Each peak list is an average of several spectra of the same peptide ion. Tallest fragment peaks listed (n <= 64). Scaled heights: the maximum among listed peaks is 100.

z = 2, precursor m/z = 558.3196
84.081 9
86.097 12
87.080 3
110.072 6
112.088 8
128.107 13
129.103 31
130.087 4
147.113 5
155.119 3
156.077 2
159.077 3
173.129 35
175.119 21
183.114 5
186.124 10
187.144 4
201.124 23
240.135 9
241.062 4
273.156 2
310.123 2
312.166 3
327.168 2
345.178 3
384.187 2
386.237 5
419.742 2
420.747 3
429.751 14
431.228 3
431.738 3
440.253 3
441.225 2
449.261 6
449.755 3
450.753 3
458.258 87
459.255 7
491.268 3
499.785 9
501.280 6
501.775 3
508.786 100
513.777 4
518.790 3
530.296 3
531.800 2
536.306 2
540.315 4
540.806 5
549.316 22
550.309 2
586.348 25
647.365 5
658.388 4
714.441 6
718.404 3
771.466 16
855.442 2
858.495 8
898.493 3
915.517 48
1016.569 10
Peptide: VTGSGKKPWR (0.99)
Mods: none; Theoretical neutral mass: 1114.6247 Da; Explained intensity: 77%; Cleavages seen: 8 of 9; Taxon: Escherichia coli
Peak identities:
imm. K-NH3	84.08
imm. R-NH3	112.09
int(TG)	159.08
a2	173.13
y1	175.12
b2-H2O	183.11
int(GK)	186.12
b2	201.12
b3-H2O	240.14
int(SGK)	273.16
b4-H2O	327.17
b4	345.18
b5-H2O	384.19
y6++	386.24
y7-H2O++	420.75
y7++	429.75
y3-NH3	441.23
y8-H2O++	449.26
y8-NH3++	449.76
y3	458.26
y3 isotope	459.26
y9-H2O++	499.79
y9++	508.79
b6	530.30
precursor-H2O++	549.32
y4	586.35
b7	658.39
y5	714.44
y6	771.47
y7	858.50
y8-NH3	898.49
y8	915.52
y9	1016.57

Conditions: The sample originates from Escherichia coli. Fragmented by HCD.